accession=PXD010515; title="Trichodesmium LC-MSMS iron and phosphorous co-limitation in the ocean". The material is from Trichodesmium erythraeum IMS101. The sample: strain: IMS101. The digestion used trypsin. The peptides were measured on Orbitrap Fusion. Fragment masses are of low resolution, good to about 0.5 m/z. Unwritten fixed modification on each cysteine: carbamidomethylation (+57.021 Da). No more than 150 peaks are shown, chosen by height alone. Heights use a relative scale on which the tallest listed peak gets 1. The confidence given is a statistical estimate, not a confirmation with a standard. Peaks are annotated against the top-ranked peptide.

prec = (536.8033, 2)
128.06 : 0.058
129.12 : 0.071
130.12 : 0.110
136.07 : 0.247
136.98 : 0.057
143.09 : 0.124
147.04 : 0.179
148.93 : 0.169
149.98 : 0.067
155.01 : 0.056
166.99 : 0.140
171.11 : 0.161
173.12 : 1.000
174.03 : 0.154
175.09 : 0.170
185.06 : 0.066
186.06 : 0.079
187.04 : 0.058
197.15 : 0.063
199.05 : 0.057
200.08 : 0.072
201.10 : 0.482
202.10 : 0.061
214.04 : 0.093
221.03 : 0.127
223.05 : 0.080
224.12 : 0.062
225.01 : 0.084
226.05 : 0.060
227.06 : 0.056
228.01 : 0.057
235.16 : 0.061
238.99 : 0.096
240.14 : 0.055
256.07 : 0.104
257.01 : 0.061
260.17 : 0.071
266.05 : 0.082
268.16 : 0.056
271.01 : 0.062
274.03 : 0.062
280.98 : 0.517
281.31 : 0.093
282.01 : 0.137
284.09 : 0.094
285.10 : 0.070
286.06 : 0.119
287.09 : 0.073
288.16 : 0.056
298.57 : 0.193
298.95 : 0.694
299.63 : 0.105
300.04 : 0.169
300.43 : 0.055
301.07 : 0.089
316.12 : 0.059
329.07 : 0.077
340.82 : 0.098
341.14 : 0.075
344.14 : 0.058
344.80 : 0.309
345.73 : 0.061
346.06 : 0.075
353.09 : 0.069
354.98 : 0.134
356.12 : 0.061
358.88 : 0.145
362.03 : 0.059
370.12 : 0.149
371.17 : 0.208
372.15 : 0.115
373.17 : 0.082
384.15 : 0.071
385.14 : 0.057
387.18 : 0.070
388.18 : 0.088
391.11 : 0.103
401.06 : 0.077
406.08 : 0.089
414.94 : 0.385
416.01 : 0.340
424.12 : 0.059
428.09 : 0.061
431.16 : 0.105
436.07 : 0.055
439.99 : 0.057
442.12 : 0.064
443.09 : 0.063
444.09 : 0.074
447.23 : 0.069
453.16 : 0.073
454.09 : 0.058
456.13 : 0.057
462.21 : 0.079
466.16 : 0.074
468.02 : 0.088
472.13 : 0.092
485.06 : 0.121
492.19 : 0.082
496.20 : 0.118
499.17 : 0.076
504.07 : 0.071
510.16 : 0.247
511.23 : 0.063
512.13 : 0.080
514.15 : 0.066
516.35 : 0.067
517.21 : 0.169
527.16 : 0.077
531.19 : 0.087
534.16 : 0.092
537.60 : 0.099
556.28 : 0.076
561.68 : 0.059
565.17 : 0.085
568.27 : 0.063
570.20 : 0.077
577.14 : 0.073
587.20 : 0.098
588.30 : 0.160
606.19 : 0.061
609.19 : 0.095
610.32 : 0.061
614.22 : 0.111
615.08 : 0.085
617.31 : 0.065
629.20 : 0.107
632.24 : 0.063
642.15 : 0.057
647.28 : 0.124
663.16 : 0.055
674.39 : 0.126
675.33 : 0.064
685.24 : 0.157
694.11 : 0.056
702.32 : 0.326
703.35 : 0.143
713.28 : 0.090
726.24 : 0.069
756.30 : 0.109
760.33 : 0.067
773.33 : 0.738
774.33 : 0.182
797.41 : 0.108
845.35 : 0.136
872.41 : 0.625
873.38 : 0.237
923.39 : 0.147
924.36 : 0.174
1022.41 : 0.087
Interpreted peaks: 147.04: y1, 173.12: a2, 201.10: b2, 260.17: y2, 353.09: b4-H2O, 371.17: b4, 388.18: y3, 517.21: y4, 556.28: b6, 588.30: y5, 685.24: b7, 702.32: y6, 703.35: y6 M+1, 756.30: y7-NH3, 773.33: y7, 774.33: y7 M+1, 872.41: y8, 873.38: y8 M+1
Potential peptides:
1) SIVANAEQLK (confidence 99%)
Theoretical neutral mass: 1071.5924 Da
Precursor error: -0.4 ppm
Protein's organism: Trichodesmium erythraeum
Observed mass: 1071.592 Da
Order taken from the database: S1-I2